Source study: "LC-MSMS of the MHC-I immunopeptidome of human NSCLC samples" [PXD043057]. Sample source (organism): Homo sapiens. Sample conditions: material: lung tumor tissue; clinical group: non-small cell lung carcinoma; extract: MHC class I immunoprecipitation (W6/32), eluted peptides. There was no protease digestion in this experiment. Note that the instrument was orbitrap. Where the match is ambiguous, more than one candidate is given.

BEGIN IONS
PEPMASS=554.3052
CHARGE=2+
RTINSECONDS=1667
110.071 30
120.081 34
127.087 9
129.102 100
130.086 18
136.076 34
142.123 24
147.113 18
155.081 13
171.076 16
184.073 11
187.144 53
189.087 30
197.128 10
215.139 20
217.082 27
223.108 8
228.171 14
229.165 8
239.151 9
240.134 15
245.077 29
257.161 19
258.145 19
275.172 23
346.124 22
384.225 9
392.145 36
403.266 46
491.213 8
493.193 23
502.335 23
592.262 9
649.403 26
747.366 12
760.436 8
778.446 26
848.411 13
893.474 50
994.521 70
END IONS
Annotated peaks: 147.113 y1+, 275.172 y2+, 403.266 y3+, 502.335 y4+, 649.403 y5+, 778.446 y6+, 893.474 y7+, 994.521 y8+, 215.139 b2+, 129.102 y1-H2O+, 130.086 y1-NH3+, 257.161 y2-H2O+, 258.145 y2-NH3+, 760.436 y6-H2O+, 197.128 b2-H2O+, 187.144 a2+, 189.087 int TD-CO, 217.082 int TD, 228.171 int VK, 245.077 int DE, 346.124 int TDE, 392.145 int DEF, 491.213 int DEFV, 493.193 int TDEF, 120.081 imm. F
Peptide matches:
- ITDEFVKQK [0.99]
Mods: none
Formula: C50H82N12O16
Calculated monoisotopic mass: 1106.5972 Da
Precursor mass error: -1.2 ppm
Intensity explained: 77%
Backbone bonds with an ion: 8 of 8
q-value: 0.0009
Neutral mass: 1106.596 Da
Stretches of unproven order: none